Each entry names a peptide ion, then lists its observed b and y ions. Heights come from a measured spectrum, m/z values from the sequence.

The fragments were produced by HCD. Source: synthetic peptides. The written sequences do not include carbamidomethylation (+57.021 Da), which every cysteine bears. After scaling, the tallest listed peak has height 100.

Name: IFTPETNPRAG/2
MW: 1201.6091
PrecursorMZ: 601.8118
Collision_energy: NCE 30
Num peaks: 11
261.160 63 b2
362.207 22 b3
400.230 13 y4
421.212 72 y8^2
471.736 40 y9^2
514.273 6 y5
615.321 22 y6
744.363 13 y7
841.416 100 y8
942.464 36 y9
1089.532 6 y10

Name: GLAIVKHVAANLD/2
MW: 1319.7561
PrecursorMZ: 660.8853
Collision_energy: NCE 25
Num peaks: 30
134.045 2 y1
171.113 17 b2
242.150 45 b3
247.129 21 y2
355.234 24 b4
361.172 12 y3
409.766 1 b8^2
432.209 10 y4
445.285 5 b9^2
454.302 14 b5
480.803 12 b10^2
483.772 3 y9^2
503.246 10 y5
537.825 82 b11^2
540.314 13 y10^2
575.833 23 y11^2
582.397 2 b6
594.367 100 b12^2
602.314 5 y6
632.375 3 y12^2
719.456 3 b7
739.373 9 y7
818.525 22 b8
867.468 19 y8
889.562 20 b9
960.599 21 b10
966.537 26 y9
1074.642 10 b11
1079.621 7 y10
1150.658 5 y11

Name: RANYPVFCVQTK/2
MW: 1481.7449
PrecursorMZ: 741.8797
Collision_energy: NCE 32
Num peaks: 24
147.113 43 y1
248.160 87 y2
342.188 8 b3
351.190 8 b6^2
376.219 28 y3
424.724 16 b7^2
475.287 20 y4
489.758 2 y8^2
504.740 17 b8^2
505.252 49 b4
554.274 5 b9^2
602.305 6 b5
635.318 20 y5
668.827 8 b11^2
701.373 100 b6
782.387 19 y6
848.441 84 b7
978.508 16 y8
1008.472 68 b8
1107.540 61 b9
1141.571 3 y9
1235.599 57 b10
1326.651 5 y11
1336.647 15 b11

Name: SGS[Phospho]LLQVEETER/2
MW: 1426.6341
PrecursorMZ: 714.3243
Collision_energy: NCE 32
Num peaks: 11
145.061 2 b2
175.119 12 y1
304.162 4 y2
312.059 6 b3
405.209 12 y3
534.252 16 y4
663.294 51 y5
762.363 67 y6
890.421 100 y7
1003.505 53 y8
1116.589 9 y9